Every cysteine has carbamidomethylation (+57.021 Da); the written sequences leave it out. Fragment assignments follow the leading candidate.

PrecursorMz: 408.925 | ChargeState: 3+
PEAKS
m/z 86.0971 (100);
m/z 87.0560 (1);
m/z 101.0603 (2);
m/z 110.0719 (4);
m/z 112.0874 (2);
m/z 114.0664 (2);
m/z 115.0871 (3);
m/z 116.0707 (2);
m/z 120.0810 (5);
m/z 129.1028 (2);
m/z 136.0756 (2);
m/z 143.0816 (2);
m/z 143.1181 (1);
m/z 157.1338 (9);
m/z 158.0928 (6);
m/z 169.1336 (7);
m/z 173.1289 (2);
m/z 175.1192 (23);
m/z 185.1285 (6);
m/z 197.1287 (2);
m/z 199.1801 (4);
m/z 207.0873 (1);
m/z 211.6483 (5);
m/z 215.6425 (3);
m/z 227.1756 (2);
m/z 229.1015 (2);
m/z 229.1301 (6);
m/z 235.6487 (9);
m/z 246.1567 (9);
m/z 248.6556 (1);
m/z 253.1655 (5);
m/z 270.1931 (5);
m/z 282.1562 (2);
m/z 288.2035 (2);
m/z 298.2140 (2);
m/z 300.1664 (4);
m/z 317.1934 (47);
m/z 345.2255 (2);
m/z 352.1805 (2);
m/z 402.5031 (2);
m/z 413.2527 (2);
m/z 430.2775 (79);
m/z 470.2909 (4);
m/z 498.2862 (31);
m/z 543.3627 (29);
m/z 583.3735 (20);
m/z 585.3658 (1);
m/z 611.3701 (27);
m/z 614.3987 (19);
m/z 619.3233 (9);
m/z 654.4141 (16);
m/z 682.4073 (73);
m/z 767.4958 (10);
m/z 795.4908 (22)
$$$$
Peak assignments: 86.0971 is immonium L/I, 112.0874 is immonium R-NH3, 115.0871 is internal AA-CO, 143.0816 is internal AA, 157.1338 is internal IA-CO, 158.0928 is y1-NH3, 175.1192 is y1, 185.1285 is internal IA, 199.1801 is internal IL-CO, 215.6425 is y4++, 227.1756 is internal IL, 229.1015 is internal PM, 229.1301 is y2-NH3, 246.1567 is y2, 253.1655 is b2-NH3, 270.1931 is b2, 298.2140 is internal IAI, 300.1664 is y3-NH3, 317.1934 is y3, 413.2527 is y4-NH3, 430.2775 is y4, 470.2909 is a4, 498.2862 is b4, 543.3627 is y5, 583.3735 is a5, 611.3701 is b5, 614.3987 is y6, 654.4141 is a6, 682.4073 is b6, 767.4958 is a7, 795.4908 is b7
Top candidate: IRPMIAILAAR
Confidence: high, 99%
Modified residues: none
Backbone bonds with an ion: 8 of 10

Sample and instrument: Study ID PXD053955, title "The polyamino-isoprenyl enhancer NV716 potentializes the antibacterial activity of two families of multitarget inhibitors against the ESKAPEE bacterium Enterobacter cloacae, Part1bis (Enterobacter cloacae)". Organism: Enterobacter cloacae. The sample: strain: ATCC 23355; material: cell lysate; extract: streptavidin enrichment of click-labelled proteins. Protease for the digest: trypsin. Spectra from Q Exactive Plus. Processing: isotope clusters collapsed and converted to charge 1; other peaks left as measured.